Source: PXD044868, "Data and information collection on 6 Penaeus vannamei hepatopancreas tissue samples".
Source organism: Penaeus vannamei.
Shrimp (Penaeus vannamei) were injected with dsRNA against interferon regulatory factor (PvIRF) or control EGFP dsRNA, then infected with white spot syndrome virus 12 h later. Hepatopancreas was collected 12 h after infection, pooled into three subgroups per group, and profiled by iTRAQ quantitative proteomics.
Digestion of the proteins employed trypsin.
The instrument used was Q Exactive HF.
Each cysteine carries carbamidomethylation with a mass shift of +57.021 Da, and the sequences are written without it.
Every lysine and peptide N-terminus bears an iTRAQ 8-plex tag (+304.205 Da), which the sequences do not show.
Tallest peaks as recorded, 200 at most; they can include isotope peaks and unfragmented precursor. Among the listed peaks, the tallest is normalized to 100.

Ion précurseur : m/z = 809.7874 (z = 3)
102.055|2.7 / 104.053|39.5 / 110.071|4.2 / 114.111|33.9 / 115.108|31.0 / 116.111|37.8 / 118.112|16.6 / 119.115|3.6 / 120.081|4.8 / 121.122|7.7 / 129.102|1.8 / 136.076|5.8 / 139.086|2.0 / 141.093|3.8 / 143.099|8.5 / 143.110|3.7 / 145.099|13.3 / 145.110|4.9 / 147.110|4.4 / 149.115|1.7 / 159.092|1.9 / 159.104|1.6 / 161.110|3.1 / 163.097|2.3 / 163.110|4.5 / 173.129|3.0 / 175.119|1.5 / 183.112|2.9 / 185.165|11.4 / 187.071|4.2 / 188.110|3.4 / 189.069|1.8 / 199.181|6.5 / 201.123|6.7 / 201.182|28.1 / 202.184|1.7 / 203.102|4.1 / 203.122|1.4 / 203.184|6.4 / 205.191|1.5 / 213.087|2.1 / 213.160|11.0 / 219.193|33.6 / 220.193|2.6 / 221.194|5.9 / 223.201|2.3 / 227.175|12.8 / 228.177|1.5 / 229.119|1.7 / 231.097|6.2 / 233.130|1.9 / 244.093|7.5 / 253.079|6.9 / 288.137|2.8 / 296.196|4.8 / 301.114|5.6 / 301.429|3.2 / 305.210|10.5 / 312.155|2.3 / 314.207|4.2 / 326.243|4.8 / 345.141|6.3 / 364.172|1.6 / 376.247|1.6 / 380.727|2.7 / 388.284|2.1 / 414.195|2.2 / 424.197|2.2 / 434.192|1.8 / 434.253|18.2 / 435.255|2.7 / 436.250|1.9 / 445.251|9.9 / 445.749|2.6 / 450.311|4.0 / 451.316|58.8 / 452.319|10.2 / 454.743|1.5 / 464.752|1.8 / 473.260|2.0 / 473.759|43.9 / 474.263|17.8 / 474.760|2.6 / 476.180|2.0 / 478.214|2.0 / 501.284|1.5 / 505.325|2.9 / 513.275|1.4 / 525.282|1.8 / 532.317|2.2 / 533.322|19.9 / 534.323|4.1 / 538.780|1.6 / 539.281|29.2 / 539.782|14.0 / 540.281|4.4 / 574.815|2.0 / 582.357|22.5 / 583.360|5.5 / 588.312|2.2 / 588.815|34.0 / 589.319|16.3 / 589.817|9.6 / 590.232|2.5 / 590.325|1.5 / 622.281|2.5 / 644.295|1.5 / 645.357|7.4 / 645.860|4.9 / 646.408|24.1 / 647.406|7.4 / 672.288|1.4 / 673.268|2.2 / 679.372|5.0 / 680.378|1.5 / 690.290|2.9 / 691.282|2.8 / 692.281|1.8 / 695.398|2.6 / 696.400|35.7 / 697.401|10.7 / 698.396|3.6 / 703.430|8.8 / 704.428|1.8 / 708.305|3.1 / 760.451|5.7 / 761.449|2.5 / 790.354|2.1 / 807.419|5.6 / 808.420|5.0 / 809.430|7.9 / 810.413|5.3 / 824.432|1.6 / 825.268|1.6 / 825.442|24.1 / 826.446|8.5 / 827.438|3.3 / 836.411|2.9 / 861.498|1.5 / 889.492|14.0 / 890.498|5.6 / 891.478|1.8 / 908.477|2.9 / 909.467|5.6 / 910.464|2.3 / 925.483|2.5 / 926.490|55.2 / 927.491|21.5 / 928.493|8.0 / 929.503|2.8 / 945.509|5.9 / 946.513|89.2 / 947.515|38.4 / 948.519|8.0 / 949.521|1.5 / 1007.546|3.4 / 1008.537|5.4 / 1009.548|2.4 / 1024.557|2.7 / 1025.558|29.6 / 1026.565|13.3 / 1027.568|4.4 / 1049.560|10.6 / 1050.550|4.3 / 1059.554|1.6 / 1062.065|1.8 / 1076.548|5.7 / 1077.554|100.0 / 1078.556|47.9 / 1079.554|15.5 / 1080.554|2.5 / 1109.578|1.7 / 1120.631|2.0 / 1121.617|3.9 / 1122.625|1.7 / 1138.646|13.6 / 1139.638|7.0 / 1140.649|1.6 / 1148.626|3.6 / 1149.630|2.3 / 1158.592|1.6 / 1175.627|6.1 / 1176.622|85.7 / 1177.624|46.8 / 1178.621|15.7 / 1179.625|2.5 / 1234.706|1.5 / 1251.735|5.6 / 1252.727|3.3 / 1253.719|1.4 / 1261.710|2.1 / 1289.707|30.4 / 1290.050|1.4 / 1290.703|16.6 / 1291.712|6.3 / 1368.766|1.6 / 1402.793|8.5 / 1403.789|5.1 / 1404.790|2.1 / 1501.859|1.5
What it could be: {"EVLGGEGMVILVTENMK": "confident"}
Mods: only the fixed ones | Precursor mass error: +1.2 ppm | Cleavages seen: 16 of 16 | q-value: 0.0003 | Precursor neutral mass: 2426.340 Da | Residues the ladder does not order: none
Peaks accounted for: 102.055: imm. E | 104.053: imm. M | 114.111: reporter ion | 115.108: reporter ion | 116.111: reporter ion | 118.112: reporter ion | 119.115: reporter ion | 121.122: reporter ion | 173.129: int(VT-CO) | 183.112: int(VT-H2O) | 185.165: int(VL-CO) | 187.071: int(GE) | 189.069: int(GM) | 199.181: int(IL-CO) | 201.123: int(VT) | 203.102: int(TE-CO) | 213.087: int(TE-H2O) | 213.160: int(VL) | 227.175: int(IL) | 228.177: int(IL) isotope | 231.097: int(TE) | 244.093: int(EN) | 288.137: int(GMV) | 296.196: int(LVT-H2O) | 301.114: int(GGEG) | 305.210: tag ion | 314.207: int(LVT) | 326.243: int(VIL) | 345.141: int(TEN) | 434.253: b1 | 435.255: b1 isotope | 451.316: y1 | 452.319: y1 isotope | 454.743: y5-H2O 2+ | 476.180: int(TENM) | 505.325: a2 | 533.322: b2 | 534.323: b2 isotope | 582.357: y2 | 583.360: y2 isotope | 646.408: b3 | 647.406: b3 isotope | 679.372: y3-NH3 | 680.378: y3-NH3 isotope | 696.400: y3 | 697.401: y3 isotope | 703.430: b4 | 704.428: b4 isotope | 760.451: b5 | 761.449: b5 isotope | 825.442: y4 | 826.446: y4 isotope | 861.498: a6 | 889.492: b6 | 890.498: b6 isotope | 891.478: y14 2+ | 908.477: y5-H2O | 909.467: y5-NH3 | 910.464: y5-NH3 isotope | 926.490: y5 | 927.491: y5 isotope | 928.493: y5 2nd isotope | 929.503: y5 3rd isotope | 946.513: b7 | 947.515: b7 isotope | 948.519: b7 2nd isotope | 949.521: b7 3rd isotope | 1007.546: y6-H2O | 1008.537: y6-NH3 | 1009.548: y6-NH3 isotope | 1025.558: y6 | 1026.565: y6 isotope | 1027.568: y6 2nd isotope | 1049.560: a8 | 1077.554: b8 | 1078.556: b8 isotope | 1079.554: b8 2nd isotope | 1080.554: b8 3rd isotope | 1120.631: y7-H2O | 1121.617: y7-NH3 | 1122.625: y7-NH3 isotope | 1138.646: y7 | 1148.626: a9 | 1149.630: a9 isotope | 1176.622: b9 | 1177.624: b9 isotope | 1178.621: b9 2nd isotope | 1179.625: b9 3rd isotope | 1234.706: y8-NH3 | 1251.735: y8 | 1261.710: a10 | 1289.707: b10 | 1290.703: b10 isotope | 1291.712: b10 2nd isotope | 1402.793: b11 | 1403.789: b11 isotope | 1404.790: b11 2nd isotope | 1501.859: b12